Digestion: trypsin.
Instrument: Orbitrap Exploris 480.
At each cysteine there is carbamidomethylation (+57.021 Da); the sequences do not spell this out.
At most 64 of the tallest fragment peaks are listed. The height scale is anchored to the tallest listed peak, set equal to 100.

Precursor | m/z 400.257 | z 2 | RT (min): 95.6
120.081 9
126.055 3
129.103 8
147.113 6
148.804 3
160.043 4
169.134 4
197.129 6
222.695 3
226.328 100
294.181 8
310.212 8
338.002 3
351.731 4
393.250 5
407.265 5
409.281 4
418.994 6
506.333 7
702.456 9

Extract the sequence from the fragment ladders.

Converting the precursor at m/z 400.257 (2+) to neutral mass gives 798.499 Da.

y series read C-terminus first; origin at water plus a proton (19.018):
y1 147.113: +128.095 = K
y3 393.250: +246.137 = tentatively F + V, order unknown
y 702.456: +309.206 = a gap (residues unknown)
Spacing between the final y ion and MH+: 97.05 = P

With a proton (1.007) as the starting point, the b ladder from the N-terminus reads:
b 294.181: +293.174 = tentatively H + R, order unknown
b 407.265: +113.084 = L/I
b 506.333: +99.068 = V
From the final b ion to the whole peptide (MH+ minus water): 275.16 = tentatively F + K, order unknown

b 294.181 plus y 702.456 differs from the neutral mass plus two protons by 196.12 = tentatively P + V, order unknown
b 506.333 plus y 147.113 differs from the neutral mass plus two protons by 147.07 = F

Putting the steps together: P<gap 196.12>LVFK. This is not a full sequence. Leu and Ile weigh the same, so both are written L.

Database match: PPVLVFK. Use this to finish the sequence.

PV accounts for the 196.12 gap (calc. 196.121).
The whole peptide comes to 798.500 Da, against 798.499 measured.

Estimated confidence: 98%
Peaks accounted for:
mz,ion
120.081,immonium F
129.103,y(1)-H2O
147.113,y(1)
294.181,b(3)
310.212,int(PVL)
351.731,y(6)(2+)
393.250,y(3)
407.265,b(4)
409.281,int(PVLV)
506.333,b(5)
702.456,y(6)